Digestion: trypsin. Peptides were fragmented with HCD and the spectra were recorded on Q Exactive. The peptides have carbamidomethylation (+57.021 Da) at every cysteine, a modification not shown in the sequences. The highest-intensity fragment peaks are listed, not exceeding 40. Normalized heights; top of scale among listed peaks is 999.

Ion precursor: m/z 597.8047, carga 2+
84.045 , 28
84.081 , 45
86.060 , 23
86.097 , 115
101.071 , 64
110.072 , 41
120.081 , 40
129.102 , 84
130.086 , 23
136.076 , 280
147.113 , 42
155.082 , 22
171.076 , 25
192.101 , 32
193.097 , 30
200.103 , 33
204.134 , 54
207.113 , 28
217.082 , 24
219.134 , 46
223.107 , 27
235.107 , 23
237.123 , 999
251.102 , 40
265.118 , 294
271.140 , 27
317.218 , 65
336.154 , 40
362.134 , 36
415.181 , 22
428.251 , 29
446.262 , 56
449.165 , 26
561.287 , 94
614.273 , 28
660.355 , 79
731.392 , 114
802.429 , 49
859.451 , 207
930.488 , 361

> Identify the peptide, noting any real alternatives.
TYAGAAVDELGK (prob. 99%)

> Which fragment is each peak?
147.113 is y1, 204.134 is y2, 317.218 is y3, 446.262 is y4, 561.287 is y5, 660.355 is y6, 731.392 is y7, 802.429 is y8, 859.451 is y9, 930.488 is y10, 265.118 is b2, 336.154 is b3, 129.102 is y1-H2O, 130.086 is y1-NH3, 428.251 is y4-H2O, 237.123 is a2, 200.103 is int AGA, 207.113 is int YA-CO, 235.107 is int YA, 271.140 is int AGAA, 415.181 is int AVDE, 84.045 is Imm-E-H2O, 84.081 is Imm-K-NH3, 86.097 is Imm-L/I, 136.076 is Imm-Y

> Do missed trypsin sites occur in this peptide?
None were missed.